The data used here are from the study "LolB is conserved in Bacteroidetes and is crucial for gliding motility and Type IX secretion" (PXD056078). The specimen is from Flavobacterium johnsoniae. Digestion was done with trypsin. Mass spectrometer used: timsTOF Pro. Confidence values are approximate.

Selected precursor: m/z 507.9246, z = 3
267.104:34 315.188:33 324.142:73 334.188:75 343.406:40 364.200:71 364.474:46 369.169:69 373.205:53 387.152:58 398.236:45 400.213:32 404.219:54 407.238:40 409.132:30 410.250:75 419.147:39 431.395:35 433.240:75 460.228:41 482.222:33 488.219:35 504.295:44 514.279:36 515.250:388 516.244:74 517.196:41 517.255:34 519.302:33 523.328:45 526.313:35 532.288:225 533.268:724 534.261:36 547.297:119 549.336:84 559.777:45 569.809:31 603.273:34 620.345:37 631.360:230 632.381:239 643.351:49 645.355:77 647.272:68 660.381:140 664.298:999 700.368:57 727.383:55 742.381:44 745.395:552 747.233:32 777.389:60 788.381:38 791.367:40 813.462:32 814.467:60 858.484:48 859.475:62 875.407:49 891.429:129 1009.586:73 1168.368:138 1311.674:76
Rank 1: TPHPVVNLMEEQK - 90%
Modified residues: none
Mass error: -9.0 ppm
Share of listed intensity explained: 51%
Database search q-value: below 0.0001
Protein match: CTP synthase (pyrG, A5FHA4)
Position in protein: 413-425
Organism: Flavobacterium johnsoniae
Ions assigned: 324.142 -> y5-NH3++; 334.188 -> internal HPV; 364.200 -> b7-H2O++; 373.205 -> b7++; 387.152 -> internal EEQ; 404.219 -> y3; 488.219 -> internal NLME; 504.295 -> a5; 514.279 -> b5-H2O; 515.250 -> y4-H2O; 523.328 -> internal PVVNL; 532.288 -> b5; 631.360 -> b6; 647.272 -> y5-NH3; 664.298 -> y5; 727.383 -> b7-H2O; 745.395 -> b7; 777.389 -> y6; 858.484 -> b8; 891.429 -> y7